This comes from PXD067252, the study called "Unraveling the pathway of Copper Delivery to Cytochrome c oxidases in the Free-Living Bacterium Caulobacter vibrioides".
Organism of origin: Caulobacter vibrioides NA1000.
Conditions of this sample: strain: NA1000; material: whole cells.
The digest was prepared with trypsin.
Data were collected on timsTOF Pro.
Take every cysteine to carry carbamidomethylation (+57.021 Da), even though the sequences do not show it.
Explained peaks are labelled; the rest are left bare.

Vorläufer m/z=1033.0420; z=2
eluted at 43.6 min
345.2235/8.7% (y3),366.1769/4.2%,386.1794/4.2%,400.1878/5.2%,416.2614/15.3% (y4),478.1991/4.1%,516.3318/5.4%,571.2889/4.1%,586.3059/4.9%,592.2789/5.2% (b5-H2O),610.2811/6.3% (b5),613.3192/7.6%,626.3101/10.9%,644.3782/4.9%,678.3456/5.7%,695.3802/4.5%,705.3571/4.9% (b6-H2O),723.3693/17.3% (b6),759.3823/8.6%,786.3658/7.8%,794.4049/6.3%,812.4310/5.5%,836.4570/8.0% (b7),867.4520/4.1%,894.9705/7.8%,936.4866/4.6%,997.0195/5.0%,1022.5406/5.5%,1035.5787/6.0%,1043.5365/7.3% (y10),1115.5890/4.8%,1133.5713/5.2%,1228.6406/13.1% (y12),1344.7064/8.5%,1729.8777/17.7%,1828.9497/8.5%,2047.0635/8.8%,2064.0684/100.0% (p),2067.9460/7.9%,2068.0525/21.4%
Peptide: LYGEFLINAQGEDVVAGIR as its M+1 isotope [0.90]
Mods: none
Chemical formula: C93H146N24O29
Monoisotopic mass: 2063.0688 Da
Measured neutral mass: 2064.069 Da (M+1 peak)
Residues whose order the peaks leave open: L1-F5, N8-A9, Q10-V15, G17-R19